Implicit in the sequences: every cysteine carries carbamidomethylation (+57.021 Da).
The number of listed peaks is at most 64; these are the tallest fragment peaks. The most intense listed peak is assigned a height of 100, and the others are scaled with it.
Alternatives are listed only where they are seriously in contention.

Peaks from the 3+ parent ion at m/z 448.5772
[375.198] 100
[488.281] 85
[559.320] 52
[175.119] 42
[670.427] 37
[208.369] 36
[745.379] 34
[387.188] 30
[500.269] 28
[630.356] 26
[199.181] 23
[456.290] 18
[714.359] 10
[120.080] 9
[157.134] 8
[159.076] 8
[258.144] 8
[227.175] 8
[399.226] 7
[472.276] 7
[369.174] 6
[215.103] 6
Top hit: TGVEIVDAALAER (confidence 0.99)
Monoisotopic mass: 1342.7092 Da; Mass error: +0.4 ppm; Explained intensity: 75%; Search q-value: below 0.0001; Protein's organism: Amycolatopsis mediterranei; Residues whose order the peaks leave open: T1-G2, A11-E12
Fragment assignments:
159.08: b2
175.12: y1
215.10: int. VD
258.14: b3
369.17: b4-H2O
375.20: y3
387.19: b4
472.28: a5
488.28: y4
500.27: b5
559.32: y5
630.36: y6
714.36: b7
745.38: y7

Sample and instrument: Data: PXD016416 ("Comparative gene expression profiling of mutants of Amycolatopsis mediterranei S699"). The material is from Amycolatopsis mediterranei S699. Cells lysed in SDS/DTT buffer with heat-freeze cycles and bead beating, acetone/TCA precipitation, trypsin digestion (in-solution or in-gel), nanoLC C18 reversed-phase with data-dependent MS/MS on an Orbitrap. The sample: material: cells. Peptides were generated by digestion with trypsin. Instrument for these spectra: Q Exactive.